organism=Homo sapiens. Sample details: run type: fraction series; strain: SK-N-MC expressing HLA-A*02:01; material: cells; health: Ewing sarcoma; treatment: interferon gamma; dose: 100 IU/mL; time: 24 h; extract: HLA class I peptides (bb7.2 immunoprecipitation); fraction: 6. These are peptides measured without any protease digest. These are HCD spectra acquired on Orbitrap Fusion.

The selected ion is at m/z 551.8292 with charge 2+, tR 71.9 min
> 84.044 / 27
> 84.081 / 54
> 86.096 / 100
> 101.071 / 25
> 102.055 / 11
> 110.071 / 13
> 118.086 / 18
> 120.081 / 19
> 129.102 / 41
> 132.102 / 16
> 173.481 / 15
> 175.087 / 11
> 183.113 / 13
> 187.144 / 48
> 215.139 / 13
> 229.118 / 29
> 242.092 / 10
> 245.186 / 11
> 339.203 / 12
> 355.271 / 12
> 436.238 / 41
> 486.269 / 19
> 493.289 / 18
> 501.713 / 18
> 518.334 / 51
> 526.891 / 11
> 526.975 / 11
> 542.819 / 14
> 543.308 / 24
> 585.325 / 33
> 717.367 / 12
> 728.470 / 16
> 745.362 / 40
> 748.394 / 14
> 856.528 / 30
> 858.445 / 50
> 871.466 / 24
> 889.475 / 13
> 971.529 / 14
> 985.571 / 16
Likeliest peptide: KLLYPLQEV
Confidence: confident, 99%
Not ruled out: none
Chemical formula: C53H87N11O14; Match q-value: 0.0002; Protein match: GTP-binding protein 8 (GTPBP8, Q8N3Z3); Position in protein: 46-54; Stretches of unproven order: K1-L3, P5-L6
Peak assignments: 84.044 immonium E-H2O, 84.081 immonium K-NH3, 86.096 immonium L/I, 101.071 immonium Q, 102.055 immonium E, 118.086 y1, 229.118 y2-H2O, 339.203 internal PLQ, 355.271 b3, 493.289 b8++, 518.334 b4, 542.819 precursor-H2O++, 585.325 y5, 728.470 b6, 748.394 y6, 856.528 b7, 985.571 b8